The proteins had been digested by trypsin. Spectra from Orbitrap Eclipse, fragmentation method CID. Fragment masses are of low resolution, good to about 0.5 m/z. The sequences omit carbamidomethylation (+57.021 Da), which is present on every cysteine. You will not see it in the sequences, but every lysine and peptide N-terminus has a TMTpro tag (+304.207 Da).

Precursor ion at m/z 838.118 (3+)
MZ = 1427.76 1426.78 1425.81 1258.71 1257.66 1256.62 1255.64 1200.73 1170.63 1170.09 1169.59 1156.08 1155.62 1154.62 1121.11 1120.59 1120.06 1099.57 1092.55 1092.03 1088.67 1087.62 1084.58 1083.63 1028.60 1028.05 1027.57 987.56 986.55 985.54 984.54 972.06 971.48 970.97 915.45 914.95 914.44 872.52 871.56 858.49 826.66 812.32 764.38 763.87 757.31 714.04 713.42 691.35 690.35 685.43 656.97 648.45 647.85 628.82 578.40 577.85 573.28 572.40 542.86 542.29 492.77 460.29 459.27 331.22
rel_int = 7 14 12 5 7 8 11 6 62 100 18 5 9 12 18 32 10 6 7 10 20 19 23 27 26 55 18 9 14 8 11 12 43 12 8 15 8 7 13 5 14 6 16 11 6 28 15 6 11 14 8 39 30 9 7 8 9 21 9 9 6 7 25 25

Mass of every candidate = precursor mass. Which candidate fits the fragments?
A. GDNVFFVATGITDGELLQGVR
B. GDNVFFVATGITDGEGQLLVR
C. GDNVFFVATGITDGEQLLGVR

Answer A: GDNVFFVATGITDGELLQGVR. b and y ion matches: 15 for A, 13 for B and 13 for C.

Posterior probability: 0.99
Annotation:
1170.09,b20++
971.48,b16++
647.85,b10-H2O++
1083.63,b7
331.22,y3
459.27,y4
1084.58,b7 iso1
572.40,y5
1087.62,y10
1027.57,b17++
914.95,b15++
713.42,b11++
986.55,y9
685.43,y6
871.56,y8
1154.62,b8
1425.81,b11
690.35,b4
1255.64,b9
763.87,b12++
984.54,b6
1120.06,b19++
1155.62,b8 iso1
987.56,y9 iso1
656.97,b10++
577.85,b8++
1256.62,b9 iso1
985.54,b6 iso1
460.29,y4 iso1
872.52,y8 iso1
1200.73,y11
492.77,b6++
812.32,b13-H2O++
691.35,b4 iso1